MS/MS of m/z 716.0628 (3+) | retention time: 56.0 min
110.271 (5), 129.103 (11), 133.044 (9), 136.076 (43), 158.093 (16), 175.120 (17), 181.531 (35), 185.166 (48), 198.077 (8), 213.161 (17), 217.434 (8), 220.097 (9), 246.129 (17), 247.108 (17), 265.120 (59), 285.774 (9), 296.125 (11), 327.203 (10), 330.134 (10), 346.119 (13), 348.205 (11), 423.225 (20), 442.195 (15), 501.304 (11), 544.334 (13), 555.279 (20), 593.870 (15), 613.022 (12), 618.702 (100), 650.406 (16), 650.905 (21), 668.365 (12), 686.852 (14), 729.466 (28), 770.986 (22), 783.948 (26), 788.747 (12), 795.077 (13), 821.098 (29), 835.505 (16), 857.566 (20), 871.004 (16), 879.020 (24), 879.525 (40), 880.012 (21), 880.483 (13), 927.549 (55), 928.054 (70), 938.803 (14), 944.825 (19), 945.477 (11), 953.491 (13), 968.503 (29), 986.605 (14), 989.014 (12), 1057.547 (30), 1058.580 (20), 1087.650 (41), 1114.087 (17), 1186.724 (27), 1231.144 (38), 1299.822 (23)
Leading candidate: EYPSEQIIVTEKTNILLR, probability 0.99
Modifications: none | Formula: C96H160N24O31 | Monoisotopic mass: 2145.1681 Da | Intensity explained: 53% | Backbone bonds with an ion: 11 of 17
Marked peaks:
| m/z | ion |
|---|---|
| 136.08 | imm(Y) |
| 158.09 | y(1)-NH3 |
| 175.12 | y(1) |
| 265.12 | a(2) |
| 442.20 | internal PSEQ |
| 544.33 | y(9)++ |
| 555.28 | internal PSEQI |
| 593.87 | y(10)++ |
| 618.70 | y(16)+++ |
| 650.41 | y(11)++ |
| 650.91 | y(11)++ 13C |
| 668.37 | internal PSEQII |
| 729.47 | y(6) |
| 770.99 | y(13)++ |
| 835.51 | y(14)++ |
| 857.57 | y(7) |
| 879.02 | y(15)++ |
| 879.53 | y(15)++ 13C |
| 927.55 | y(16)++ |
| 928.05 | y(16)++ 13C |
| 986.61 | y(8) |
| 1087.65 | y(9) |
| 1186.72 | y(10) |
| 1299.82 | y(11) |

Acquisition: The sample derives from Homo sapiens. Sample conditions: strain: HAP1; material: cells; genotype: ADO knockout, transfected with JUNB-FLAG plasmid; health: chronic myelogenous leukemia derived cell line; treatment: non-targeting control siRNA; dose: 25 nM siRNA; medium: IMDM; extract: JUNB-FLAG immunoprecipitation (Flag-Trap), Arg-C digest. Spectra were acquired by HCD fragmentation; the instrument was Orbitrap Eclipse.